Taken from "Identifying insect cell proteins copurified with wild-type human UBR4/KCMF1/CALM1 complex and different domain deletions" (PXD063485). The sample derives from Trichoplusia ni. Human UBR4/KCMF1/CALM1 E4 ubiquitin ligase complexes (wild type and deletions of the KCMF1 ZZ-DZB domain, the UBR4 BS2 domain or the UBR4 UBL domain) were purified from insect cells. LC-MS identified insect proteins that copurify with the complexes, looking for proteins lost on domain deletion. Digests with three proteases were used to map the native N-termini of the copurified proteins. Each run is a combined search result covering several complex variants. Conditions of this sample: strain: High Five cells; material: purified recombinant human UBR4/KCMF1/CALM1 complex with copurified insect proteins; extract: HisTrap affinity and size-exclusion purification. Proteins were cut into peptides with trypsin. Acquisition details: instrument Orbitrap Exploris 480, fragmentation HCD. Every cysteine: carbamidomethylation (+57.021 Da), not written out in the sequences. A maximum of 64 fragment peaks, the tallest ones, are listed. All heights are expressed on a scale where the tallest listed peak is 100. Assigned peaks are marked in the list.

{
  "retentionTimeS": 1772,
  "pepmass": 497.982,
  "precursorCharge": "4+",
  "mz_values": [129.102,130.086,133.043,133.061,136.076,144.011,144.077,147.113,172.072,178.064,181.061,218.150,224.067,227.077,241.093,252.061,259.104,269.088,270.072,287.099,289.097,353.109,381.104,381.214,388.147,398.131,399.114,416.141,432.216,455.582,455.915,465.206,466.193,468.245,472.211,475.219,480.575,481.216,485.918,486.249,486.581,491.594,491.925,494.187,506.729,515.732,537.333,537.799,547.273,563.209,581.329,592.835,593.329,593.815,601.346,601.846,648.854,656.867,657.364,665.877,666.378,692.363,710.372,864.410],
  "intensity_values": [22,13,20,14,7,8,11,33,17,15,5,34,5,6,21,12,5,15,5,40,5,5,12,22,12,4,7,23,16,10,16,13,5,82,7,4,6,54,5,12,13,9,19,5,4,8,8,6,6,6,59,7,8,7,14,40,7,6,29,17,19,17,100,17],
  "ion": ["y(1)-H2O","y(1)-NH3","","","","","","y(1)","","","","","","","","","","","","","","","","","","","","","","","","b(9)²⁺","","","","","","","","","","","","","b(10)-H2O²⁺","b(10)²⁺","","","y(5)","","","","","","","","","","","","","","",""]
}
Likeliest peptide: HSRATSSSDTPSVEGVDEK
Reliability: tentative, 60%
Observed mass: 1987.899 Da